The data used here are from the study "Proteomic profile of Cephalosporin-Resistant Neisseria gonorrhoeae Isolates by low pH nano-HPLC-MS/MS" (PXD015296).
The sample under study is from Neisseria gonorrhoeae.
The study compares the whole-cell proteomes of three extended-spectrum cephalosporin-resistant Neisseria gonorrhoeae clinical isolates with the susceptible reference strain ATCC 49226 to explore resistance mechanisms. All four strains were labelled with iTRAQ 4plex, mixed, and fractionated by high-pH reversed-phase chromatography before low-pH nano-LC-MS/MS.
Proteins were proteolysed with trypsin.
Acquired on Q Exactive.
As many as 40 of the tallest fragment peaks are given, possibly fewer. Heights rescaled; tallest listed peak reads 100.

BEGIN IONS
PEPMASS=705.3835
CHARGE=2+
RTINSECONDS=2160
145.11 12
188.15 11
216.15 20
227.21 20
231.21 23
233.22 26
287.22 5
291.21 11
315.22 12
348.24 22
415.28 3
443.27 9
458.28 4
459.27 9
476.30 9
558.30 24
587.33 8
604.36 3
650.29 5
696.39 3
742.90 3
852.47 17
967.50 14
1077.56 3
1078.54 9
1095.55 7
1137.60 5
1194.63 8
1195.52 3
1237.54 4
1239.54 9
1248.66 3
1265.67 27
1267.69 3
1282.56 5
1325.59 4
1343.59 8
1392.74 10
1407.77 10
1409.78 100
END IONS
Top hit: [+144.1021]-AVQDFTQQGK[+144.1021]
Certainty: 99%
Competing matches: nothing close
Chemical formula: C56[13C]6H100N16[15N]2O19; Monoisotopic mass: 1408.7554 Da; Error: -2.1 ppm; Matched intensity: 45%; Backbone bonds with an ion: 7 of 9; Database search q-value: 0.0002; Source protein: Asparaginase (ansA, A0A1D3FE09); Location: 255-264; Measured neutral mass: 1408.752 Da
Peak annotations:
291.21 y1
348.24 y2
476.30 y3
852.47 y6
967.50 y7
1095.55 y8
1194.63 y9
216.15 b1
315.22 b2
443.27 b3
558.30 b4
458.28 y3-H2O
459.27 y3-NH3
587.33 y4-NH3
1077.56 y8-H2O
1078.54 y8-NH3
188.15 a1
287.22 a2
415.28 a3
696.39 parent-H2O++
145.11 tag ion